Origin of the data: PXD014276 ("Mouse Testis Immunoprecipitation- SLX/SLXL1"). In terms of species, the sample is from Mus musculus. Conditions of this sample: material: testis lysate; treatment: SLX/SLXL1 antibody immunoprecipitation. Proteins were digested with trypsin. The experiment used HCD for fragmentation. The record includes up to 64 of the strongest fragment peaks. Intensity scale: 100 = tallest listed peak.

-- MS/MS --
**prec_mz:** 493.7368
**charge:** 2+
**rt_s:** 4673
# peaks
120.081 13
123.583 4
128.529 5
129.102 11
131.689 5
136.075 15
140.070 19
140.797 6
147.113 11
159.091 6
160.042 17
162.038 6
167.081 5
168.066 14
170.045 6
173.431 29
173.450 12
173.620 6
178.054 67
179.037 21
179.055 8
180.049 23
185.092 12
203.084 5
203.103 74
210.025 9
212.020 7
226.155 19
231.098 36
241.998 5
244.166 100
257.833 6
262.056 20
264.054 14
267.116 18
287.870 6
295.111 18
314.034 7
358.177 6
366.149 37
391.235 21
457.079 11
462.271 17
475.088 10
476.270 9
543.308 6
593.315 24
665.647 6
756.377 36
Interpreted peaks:
147.113: y1
244.166: y2
391.235: y3
462.271: y4
593.315: y5
756.377: y6
231.098: b2
129.102: y1-18
226.155: y2-18
203.103: a2
203.084: MA internal
267.116: YM-28 internal
295.111: YM internal
366.149: YMA internal
120.081: immonium F
136.075: immonium Y
Shortlist: {"TEYMAFPK": "almost certain"}
Chemical formula: C46H67N9O13S | Matched intensity: 54% | Cleavages seen: 6 of 7 | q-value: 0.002 | Protein: Pericentriolar material 1 protein (Pcm1, Q9R0L6) | Taxon: Mus musculus | Precursor neutral mass: 985.459 Da | Residues whose order the peaks leave open: T1-E2